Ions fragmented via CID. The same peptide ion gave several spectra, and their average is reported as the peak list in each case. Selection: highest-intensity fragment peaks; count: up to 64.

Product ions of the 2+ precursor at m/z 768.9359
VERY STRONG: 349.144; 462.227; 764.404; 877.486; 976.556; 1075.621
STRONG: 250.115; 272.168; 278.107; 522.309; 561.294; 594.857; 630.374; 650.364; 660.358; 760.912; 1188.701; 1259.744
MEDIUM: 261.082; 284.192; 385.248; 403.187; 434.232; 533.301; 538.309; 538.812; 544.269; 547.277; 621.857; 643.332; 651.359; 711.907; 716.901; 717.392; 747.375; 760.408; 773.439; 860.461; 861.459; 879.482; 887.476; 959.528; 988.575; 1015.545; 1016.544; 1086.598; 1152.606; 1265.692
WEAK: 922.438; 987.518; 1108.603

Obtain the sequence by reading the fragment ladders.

The precursor at m/z 768.9359, charge 2+, has a neutral mass of 1535.857 Da.

y ions, from the C-terminus, starting at water plus a proton (19.018):
y2 272.168: +253.150 = a gap, perhaps P + R
y3 385.248: +113.080 = L/I
y4 522.309: +137.061 = H
y5 650.364: +128.055 = Q
y6 764.404: +114.040 = N
y7 877.486: +113.082 = L/I
y8 976.556: +99.070 = V
y9 1075.621: +99.065 = V
y10 1188.701: +113.080 = L/I
y11 1259.744: +71.043 = A
From the final y ion to the whole peptide (MH+): 277.12 = a gap, perhaps N + Y

b series (read from the N-terminus; start 1.007, a proton):
b2 278.107: +277.100 = a gap, perhaps N + Y
b3 349.144: +71.037 = A
b4 462.227: +113.083 = L/I
b5 561.294: +99.067 = V
b6 660.358: +99.064 = V
b7 773.439: +113.081 = L/I
b8 887.476: +114.037 = N
b9 1015.545: +128.069 = Q
b10 1152.606: +137.061 = H
b11 1265.692: +113.086 = L/I
Last b ion to MH+ minus water: 253.16 = a gap, perhaps P + R

Putting the steps together: <277.100>ALVVLNQHL<253.150>. This is not a full sequence. Read L as L or I.

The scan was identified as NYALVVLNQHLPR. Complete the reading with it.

277.100: NY, 277.106 by calculation
253.150: PR, 253.154 by calculation
Its calculated mass is 1535.857 Da, and the precursor gives 1535.857.

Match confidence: very strong, 99%
Assigned peaks:
y8	976.556
b3	349.144
b4	462.227
y7	877.486
y9	1075.621
y6	764.404
b5	561.294
b2	278.107
y10	1188.701
y11++	630.374
y4	522.309
y11	1259.744
y5	650.364
parent-NH3++ iso1	760.912
y2	272.168
a2	250.115
y10++	594.857
b6	660.358
y3	385.248
parent-NH3++	760.408
b11	1265.692
y9++	538.309
a5	533.301
b7	773.439
int. ALV	284.192
b6-NH3	643.332
y5 iso1	651.359
a4	434.232
y6-NH3	747.375
b10	1152.606
y8-NH3	959.528
b9 iso1	1016.544
b8	887.476
y7-NH3	860.461
b5-NH3	544.269
b2-NH3	261.082
b9	1015.545
y12++	711.907
y11-NH3++	621.857